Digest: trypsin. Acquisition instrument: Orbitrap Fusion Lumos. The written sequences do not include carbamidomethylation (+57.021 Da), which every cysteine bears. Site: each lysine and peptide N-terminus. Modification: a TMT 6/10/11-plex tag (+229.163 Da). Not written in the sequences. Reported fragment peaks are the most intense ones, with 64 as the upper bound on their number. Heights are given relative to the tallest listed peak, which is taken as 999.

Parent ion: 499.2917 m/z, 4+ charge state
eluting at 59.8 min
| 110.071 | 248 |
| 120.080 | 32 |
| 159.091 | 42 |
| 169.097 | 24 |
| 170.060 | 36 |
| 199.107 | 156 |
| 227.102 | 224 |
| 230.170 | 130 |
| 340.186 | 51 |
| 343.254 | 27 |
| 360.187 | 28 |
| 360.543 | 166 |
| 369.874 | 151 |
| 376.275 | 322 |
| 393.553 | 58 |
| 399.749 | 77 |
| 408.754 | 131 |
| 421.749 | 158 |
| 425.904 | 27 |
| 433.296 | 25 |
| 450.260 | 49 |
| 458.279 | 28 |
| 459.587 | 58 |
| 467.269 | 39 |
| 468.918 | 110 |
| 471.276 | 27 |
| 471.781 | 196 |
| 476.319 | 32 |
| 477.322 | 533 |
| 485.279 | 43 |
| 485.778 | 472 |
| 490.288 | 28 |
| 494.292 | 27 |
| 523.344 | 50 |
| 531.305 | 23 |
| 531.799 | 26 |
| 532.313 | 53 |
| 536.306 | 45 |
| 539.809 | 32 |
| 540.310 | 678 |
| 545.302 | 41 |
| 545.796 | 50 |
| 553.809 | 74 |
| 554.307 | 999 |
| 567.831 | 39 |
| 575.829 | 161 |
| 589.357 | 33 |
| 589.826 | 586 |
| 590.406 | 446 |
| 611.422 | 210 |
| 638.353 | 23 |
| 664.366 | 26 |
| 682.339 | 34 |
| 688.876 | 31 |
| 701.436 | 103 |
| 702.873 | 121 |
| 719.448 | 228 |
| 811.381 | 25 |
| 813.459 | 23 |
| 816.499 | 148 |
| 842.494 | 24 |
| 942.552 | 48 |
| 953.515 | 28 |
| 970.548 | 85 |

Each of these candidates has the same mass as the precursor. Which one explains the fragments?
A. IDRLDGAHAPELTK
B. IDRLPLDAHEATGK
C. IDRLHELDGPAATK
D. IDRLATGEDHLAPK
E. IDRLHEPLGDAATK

It's A: IDRLDGAHAPELTK. Matched b and y fragment ions: 21 for A, 4 for B, 4 for C, 4 for D and 4 for E.

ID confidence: 0.99
What each peak is: imm. H (110.071) | int AP (169.097) | int PE-CO (199.107) | int PE (227.102) | whole tag (230.170) | int PEL (340.186) | b1+ (343.254) | b8+++ (369.874) | y1+ (376.275) | b9+++ (393.553) | y5-H2O++ (399.749) | y5++ (408.754) | b5++ (421.749) | b10+++ (425.904) | b6++ (450.260) | b2+ (458.279) | b11+++ (468.918) | y2+ (477.322) | b7++ (485.778) | y8-NH3++ (539.809) | b8-H2O++ (545.302) | b8-NH3++ (545.796) | b8++ (554.307) | y9-H2O++ (567.831) | b9++ (589.826) | y3+ (590.406) | b10++ (638.353) | y4-H2O+ (701.436) | b11++ (702.873) | y4+ (719.448) | y5+ (816.499) | b5+ (842.494) | a7+ (942.552) | b7-NH3+ (953.515) | b7+ (970.548)